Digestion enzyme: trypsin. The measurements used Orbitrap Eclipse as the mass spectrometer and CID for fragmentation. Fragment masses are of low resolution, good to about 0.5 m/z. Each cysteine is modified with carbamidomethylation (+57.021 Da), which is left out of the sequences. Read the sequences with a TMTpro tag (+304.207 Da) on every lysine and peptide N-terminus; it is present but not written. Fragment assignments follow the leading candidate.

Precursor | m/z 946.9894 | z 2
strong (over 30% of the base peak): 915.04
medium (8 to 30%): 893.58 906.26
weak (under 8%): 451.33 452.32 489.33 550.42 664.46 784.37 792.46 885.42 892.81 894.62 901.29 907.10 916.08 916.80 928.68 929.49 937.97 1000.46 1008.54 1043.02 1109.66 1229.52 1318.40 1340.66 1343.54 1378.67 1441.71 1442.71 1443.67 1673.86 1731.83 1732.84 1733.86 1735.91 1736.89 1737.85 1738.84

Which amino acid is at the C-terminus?
Lysine, K.

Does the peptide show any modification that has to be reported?
Yes. Modification(s): oxidation on M1.

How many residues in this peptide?
11 amino acid residues.

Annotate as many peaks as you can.
451.33 (y1); 550.42 (y2); 664.46 (y3); 893.58 (y5); 1441.71 (y10); 784.37 (b4); 885.42 (b5); 1000.46 (b6); 1442.71 (b10); 894.62 (y5 isotope); 1443.67 (b10 isotope)

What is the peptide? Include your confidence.
M[+15.9949]TCATDTQNVK - 99%

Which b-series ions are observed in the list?
b4, b5, b6 and b10.

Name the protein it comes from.
Guanine nucleotide-binding protein G(t) subunit alpha-1 (GNAT1, P11488), residues 319 to 329 (not unique: other genes encoding it, 2).

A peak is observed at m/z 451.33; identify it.
Ion: y1. m/z: 451.33. Corresponds to the last residue (K), charge 1+.